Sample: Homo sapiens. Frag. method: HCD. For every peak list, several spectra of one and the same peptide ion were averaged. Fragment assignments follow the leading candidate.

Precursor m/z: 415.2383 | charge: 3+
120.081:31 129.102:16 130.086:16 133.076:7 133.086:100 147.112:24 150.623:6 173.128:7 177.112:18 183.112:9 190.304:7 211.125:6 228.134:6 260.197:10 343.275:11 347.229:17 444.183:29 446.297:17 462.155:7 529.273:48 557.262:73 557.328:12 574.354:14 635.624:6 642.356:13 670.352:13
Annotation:
y1 +K: 147.112
y2 +I: 260.197
y3 +S: 347.229
y4 +V: 446.297
y5 +Q: 574.354
b4: 444.183
b5 +L: 557.262
b6 +I: 670.352
y1-H2O: 129.102
y1-NH3: 130.086
y5-NH3: 557.328
a5: 529.273
a6: 642.356
QV internal: 228.134
Proposed peptide: DRDGLIQVSIK (0.99)
Modifications: none
Theoretical neutral mass: 1242.6932 Da
Share of listed intensity explained: 59%
Protein match: Calpain small subunit 2 (CAPNS2, Q96L46)
Location: 229-239
Order not fixed by the main ion series: D1-G4